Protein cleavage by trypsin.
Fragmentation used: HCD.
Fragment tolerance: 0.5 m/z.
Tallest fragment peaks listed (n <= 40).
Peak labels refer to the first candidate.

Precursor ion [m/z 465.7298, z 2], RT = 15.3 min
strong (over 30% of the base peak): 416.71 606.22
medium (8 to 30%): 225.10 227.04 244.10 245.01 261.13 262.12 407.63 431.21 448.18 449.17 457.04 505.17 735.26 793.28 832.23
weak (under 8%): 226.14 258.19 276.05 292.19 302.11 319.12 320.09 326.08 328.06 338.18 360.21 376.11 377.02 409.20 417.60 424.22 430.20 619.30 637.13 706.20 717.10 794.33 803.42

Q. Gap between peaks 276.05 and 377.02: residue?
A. Peak-to-peak difference 100.97; matches threonine (T), residue mass 101.05.

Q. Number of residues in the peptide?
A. 8 residues long.

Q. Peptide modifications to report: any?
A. Nope.

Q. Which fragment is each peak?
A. y2 (276.05), y3 (377.02), y6 (706.20), y7 (793.28), b2 (225.10), b3 (338.18), y3-NH3 (360.21), b3-H2O (320.09), b6-H2O (637.13), parent-H2O²⁺ (457.04), y7+i (794.33)

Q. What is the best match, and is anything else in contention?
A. HSLSETEK (0.99)

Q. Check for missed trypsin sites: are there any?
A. None present.